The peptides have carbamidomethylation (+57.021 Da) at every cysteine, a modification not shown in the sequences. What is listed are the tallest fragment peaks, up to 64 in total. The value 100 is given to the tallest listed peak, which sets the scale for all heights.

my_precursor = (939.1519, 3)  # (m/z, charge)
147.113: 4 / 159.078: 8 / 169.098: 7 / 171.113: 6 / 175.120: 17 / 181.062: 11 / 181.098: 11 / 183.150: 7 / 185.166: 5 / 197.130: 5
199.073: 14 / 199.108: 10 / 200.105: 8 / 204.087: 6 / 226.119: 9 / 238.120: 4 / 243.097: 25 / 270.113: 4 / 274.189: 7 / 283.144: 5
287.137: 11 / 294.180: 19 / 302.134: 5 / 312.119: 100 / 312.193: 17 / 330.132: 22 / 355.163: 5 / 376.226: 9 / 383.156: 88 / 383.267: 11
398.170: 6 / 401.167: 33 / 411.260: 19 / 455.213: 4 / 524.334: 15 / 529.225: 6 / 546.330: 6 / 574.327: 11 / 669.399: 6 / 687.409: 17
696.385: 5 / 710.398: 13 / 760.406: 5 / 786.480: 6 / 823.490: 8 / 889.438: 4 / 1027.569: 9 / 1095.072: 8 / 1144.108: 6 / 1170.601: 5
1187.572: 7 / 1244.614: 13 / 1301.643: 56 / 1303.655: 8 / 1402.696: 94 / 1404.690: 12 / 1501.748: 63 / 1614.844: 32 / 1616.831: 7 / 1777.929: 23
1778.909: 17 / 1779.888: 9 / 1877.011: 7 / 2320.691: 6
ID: [Acetyl]-AESAQVPTLVYLVTGGCGFLGEHIVR (0.99)
Chemical formula: C126H199N33O38S
Precursor error: -1.3 ppm
Explained intensity: 79%
Cleavages seen: 17 of 25
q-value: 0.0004
Taxon: Cricetulus griseus
Observed mass: 2814.434 Da
Residues whose order the peaks leave open: A1-E2, V6-L9, G16-C17, G18-F19, G21-E22, H23-I24
Assigned peaks:
| m/z | ion |
|---|---|
| 159.078 | int. SA |
| 171.113 | int. LG |
| 175.120 | y1 |
| 181.098 | int. PT-H2O |
| 197.130 | int. VP |
| 199.108 | int. PT |
| 200.105 | int. AQ |
| 243.097 | b2 |
| 274.189 | y2 |
| 287.137 | int. SAQ |
| 294.180 | int. PTL-H2O |
| 302.134 | a3 |
| 312.119 | b3-H2O |
| 312.193 | int. PTL |
| 330.132 | b3 |
| 376.226 | int. LVY |
| 383.156 | b4-H2O |
| 401.167 | b4 |
| 411.260 | int. VPTL |
| 524.334 | y4 |
| 529.225 | b5 |
| 574.327 | int. PTLVY |
| 687.409 | int. PTLVYL |
| 710.398 | y6 |
| 823.490 | y7 |
| 1027.569 | y9 |
| 1144.108 | y21²⁺ |
| 1244.614 | y11 |
| 1301.643 | y12 |
| 1402.696 | y13 |
| 1501.748 | y14 |
| 1614.844 | y15 |
| 1777.929 | y16 |
| 1877.011 | y17 |

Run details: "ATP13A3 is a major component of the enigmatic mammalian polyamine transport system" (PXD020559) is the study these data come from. Material from Cricetulus griseus was analysed. The sample: strain: CHO cells; material: cells; extract: membrane fraction. The digestion used trypsin. The data come from Q Exactive HF. Peaks come from MaxQuant's processed lists, in which most multiply charged fragments are given as 1+.